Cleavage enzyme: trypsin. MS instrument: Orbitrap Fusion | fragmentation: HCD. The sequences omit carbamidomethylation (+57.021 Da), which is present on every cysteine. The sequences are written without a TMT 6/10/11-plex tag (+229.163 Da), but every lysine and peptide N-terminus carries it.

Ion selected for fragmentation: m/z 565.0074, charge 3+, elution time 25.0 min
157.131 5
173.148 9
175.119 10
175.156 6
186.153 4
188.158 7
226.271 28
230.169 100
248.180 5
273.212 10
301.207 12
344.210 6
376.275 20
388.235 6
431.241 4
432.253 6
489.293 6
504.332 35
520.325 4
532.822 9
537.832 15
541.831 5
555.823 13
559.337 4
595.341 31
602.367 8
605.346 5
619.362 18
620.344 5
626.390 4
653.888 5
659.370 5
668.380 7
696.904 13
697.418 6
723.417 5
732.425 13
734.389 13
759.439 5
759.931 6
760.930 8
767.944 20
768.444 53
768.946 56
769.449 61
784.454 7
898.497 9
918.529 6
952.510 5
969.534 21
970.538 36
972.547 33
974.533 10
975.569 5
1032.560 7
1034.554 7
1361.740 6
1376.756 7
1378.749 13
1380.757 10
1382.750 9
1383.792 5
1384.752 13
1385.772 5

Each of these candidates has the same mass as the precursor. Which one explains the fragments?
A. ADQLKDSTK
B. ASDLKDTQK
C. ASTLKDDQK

C: ASTLKDDQK. Tally of matched b and y ions: 4 for A, 7 for B and 12 for C.

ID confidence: confident
Explained peaks: 376.275 [y_1+]; 504.332 [y_2+]; 619.362 [y_3+]; 734.389 [y_4+]; 696.904 [y_8++]; 301.207 [b_1+]; 388.235 [b_2+]; 489.293 [b_3+]; 602.367 [b_4+]; 537.832 [b_6++]; 595.341 [b_7++]; 659.370 [b_8++]; 273.212 [a_1+]; 559.337 [precursor-NH3+++]; 230.169 [tag ion]